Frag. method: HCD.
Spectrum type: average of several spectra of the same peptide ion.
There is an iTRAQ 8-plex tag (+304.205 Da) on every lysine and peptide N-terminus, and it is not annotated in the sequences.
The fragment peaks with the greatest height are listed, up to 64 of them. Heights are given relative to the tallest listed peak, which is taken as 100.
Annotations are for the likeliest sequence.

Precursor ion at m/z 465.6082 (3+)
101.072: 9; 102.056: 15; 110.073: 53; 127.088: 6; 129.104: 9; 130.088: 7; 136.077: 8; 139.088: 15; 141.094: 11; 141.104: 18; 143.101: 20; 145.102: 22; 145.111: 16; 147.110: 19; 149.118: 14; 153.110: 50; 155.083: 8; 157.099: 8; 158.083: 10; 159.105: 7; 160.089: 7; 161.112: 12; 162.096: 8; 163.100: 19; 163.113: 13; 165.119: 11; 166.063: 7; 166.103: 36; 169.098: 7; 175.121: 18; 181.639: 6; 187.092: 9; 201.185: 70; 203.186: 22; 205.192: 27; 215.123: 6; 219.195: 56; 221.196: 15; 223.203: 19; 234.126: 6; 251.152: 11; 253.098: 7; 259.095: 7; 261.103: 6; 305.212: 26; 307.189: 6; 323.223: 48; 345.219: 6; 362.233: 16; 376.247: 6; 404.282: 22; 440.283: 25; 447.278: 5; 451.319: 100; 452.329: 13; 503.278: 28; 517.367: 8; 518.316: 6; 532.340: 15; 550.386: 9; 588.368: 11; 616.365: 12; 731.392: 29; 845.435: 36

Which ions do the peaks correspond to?
ion	m/z
y1+	451.319
y2+	550.386
b2+	503.278
b3+	616.365
b4+	731.392
b5+	845.435
a3+	588.368
tag ion	305.212
y1+ 13C	452.329

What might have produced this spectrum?
Q[Gln->pyro-Glu]SLDNVK (almost certain)

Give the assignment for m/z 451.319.
You are looking at y1+ at m/z 451.319, which corresponds to the last residue (K), charge 1+.

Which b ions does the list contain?
b2, b3, b4 and b5.

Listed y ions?
y1 and y2.

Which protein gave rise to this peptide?
2-iminobutanoate/2-iminopropanoate deaminase (ridA, P0AF93), residues 52 to 58.